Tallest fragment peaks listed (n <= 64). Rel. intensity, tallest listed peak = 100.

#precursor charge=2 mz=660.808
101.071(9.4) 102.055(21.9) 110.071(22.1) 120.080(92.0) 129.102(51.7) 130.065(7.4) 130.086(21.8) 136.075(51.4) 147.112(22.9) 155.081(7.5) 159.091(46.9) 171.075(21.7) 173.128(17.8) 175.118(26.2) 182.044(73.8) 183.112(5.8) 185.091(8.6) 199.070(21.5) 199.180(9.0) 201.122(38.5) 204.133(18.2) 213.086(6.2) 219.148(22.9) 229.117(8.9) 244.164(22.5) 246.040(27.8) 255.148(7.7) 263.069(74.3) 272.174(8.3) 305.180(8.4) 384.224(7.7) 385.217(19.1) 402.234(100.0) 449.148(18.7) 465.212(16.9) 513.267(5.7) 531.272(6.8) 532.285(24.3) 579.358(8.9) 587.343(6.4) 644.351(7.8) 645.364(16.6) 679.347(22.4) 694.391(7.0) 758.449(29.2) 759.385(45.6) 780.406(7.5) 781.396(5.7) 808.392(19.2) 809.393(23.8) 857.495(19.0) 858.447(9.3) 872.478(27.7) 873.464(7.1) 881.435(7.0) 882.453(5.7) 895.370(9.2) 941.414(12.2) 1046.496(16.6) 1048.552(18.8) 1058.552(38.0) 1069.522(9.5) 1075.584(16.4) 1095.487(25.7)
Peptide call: DM(ox)WIDLEPTGK
P(correct): 0.99
Next best: none found
Modified residues: oxidation on M2; Chemical formula: C58H89N13O20S; Bonds covered: 9 of 10; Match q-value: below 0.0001; Neutral mass: 1319.601 Da; Order taken from the database: D1-M2
Ions assigned: 102.055 E immonium, 129.102 y1-H2O, 130.086 y1-NH3, 147.112 y1, 159.091 W immonium, 199.070 b2-CH4SO, 204.133 y2, 263.069 b2, 305.180 y3, 384.224 y4-H2O, 402.234 y4, 449.148 b3, 513.267 y5-H2O, 531.272 y5, 644.351 y6, 759.385 y7, 872.478 y8, 1058.552 y9

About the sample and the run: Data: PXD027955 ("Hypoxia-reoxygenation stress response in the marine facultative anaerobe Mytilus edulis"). This sample is of Mytilus edulis origin. Sample details: material: digestive gland mitochondria; extract: phosphoprotein enrichment; treatment: normoxic control. Digested with trypsin. The measurements were made on Q Exactive.